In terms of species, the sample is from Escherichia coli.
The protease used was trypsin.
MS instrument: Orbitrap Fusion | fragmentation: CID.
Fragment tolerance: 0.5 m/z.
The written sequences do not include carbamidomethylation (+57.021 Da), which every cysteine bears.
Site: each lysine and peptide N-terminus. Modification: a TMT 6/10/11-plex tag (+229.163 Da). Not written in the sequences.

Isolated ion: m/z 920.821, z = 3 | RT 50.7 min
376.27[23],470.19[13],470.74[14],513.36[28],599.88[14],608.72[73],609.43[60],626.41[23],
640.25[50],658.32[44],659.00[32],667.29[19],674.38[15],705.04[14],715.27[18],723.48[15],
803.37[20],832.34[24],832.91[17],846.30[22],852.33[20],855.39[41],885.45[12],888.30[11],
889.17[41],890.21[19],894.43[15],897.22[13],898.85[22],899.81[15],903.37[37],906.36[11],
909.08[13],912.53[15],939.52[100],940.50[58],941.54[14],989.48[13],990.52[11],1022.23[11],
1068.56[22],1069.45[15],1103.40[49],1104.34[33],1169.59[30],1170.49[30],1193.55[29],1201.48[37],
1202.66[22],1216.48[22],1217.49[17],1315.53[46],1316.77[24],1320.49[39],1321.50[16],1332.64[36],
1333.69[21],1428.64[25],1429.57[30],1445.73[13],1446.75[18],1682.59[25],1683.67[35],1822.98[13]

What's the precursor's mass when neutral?
The expression (m/z − 1.00728) × 3 evaluates to 2759.441 Da.

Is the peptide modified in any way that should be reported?
None to report.

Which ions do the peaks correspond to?
376.27 = y1+ | 470.19 = y6++ | 513.36 = y2+ | 608.72 = b9++ | 626.41 = y3+ | 658.32 = b10++ | 674.38 = b4+ | 723.48 = y10++ | 803.37 = b5+ | 939.52 = y6+ | 940.50 = y6+ iso1 | 989.48 = b7+ | 1068.56 = y7+ | 1069.45 = y7+ iso1 | 1103.40 = b8+ | 1104.34 = b8+ iso1 | 1169.59 = y8+ | 1193.55 = b19++ | 1216.48 = b9+ | 1217.49 = b9+ iso1 | 1315.53 = b10+ | 1332.64 = y9+ | 1333.69 = y9+ iso1 | 1428.64 = b11+ | 1445.73 = y10+

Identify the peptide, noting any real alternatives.
1. DVTEEEGNIVIYTEPTDLHK - 99%